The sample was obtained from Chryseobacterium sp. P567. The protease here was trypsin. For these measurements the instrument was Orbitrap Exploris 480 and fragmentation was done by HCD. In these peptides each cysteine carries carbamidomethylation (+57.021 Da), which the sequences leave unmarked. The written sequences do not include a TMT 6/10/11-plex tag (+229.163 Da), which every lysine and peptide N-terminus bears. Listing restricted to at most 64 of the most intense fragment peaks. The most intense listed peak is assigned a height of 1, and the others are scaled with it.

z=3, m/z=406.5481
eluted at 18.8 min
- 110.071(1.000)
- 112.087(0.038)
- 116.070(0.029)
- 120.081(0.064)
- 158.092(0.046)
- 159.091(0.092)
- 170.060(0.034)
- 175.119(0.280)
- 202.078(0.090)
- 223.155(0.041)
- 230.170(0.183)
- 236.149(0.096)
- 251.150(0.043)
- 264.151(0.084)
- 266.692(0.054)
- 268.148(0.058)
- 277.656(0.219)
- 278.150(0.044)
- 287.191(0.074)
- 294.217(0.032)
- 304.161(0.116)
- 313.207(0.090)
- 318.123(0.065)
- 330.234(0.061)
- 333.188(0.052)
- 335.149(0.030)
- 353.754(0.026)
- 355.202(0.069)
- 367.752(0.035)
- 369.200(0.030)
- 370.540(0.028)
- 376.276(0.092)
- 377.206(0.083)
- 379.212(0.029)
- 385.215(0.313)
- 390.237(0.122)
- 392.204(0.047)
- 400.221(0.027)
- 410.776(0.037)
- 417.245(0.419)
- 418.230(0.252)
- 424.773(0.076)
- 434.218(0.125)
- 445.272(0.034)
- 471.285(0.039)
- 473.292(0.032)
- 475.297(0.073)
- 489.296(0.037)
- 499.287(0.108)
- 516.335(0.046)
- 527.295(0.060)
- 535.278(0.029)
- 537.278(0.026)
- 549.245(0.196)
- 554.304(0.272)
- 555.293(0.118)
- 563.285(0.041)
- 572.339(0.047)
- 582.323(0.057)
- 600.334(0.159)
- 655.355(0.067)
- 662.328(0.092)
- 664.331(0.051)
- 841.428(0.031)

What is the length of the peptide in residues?
The peptide has 7 residues.

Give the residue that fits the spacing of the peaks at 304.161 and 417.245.
gap=113.084; residue=leucine or isoleucine (L/I); residue mass=113.084

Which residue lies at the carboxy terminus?
It is arginine (R).

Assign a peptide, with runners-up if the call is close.
M(+15.99)WTHLER (prob. 99%)

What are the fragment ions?
175.119 (y1), 304.161 (y2), 417.245 (y3), 554.304 (y4), 277.656 (y4++), 655.355 (y5), 841.428 (y6), 377.206 (b1), 563.285 (b2), 664.331 (b3), 158.092 (y1-NH3), 400.221 (y3-NH3), 537.278 (y4-NH3), 499.287 (b2-CH4SO), 600.334 (b3-CH4SO), 385.215 (prec-CH4SO+++), 223.155 (int(HL-CO)), 251.150 (int(HL)), 110.071 (Imm-H), 112.087 (Imm-R-NH3), 159.091 (Imm-W), 230.170 (intact tag)

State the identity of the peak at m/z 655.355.
The signal at m/z 655.355 corresponds to y5, namely the last 5 residues (THLER), charge 1+.